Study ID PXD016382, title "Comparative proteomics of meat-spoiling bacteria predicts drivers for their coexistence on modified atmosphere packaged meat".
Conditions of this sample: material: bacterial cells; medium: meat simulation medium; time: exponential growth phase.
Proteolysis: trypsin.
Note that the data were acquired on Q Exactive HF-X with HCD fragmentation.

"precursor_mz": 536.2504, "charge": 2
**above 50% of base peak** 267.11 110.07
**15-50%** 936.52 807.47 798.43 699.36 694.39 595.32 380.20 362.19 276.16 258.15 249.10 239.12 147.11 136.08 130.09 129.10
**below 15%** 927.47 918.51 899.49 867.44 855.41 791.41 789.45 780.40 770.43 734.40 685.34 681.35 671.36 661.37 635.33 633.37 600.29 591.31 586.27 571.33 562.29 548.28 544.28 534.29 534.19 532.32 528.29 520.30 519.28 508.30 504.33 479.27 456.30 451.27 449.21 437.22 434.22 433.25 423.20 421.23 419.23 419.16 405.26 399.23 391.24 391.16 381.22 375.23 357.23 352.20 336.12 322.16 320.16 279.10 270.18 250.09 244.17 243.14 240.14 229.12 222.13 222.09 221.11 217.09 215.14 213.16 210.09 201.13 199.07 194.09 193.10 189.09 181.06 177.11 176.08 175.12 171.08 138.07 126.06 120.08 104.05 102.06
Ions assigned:
175.12  y1
322.16  y2
421.23  y3
520.30  y4
635.33  y5
855.41  y7
217.09  b2
357.23  y3-CH4SO
456.30  y4-CH4SO
571.33  y5-CH4SO
734.40  y6-CH4SO
791.41  y7-CH4SO
199.07  b2-H2O
419.16  b4-H2O
534.19  b5-H2O
102.06  a1
189.09  a2
104.05  imm M
136.08  imm Y
Best match: ESGYDVVM[+15.9949]R (prob. 90%)
PTMs: oxidation on M8 | Elemental formula: C44H70N12O17S | Calculated monoisotopic mass: 1070.4703 Da | Precursor error: +14.9 ppm | Matched intensity: 14% | Backbone bonds with an ion: 6 of 8 | Source protein: Octanoyl-[GcvH]:protein N-octanoyltransferase (lipL, A0A2X0QNN1) | Location: 78-86 | Protein's organism: Brochothrix thermosphacta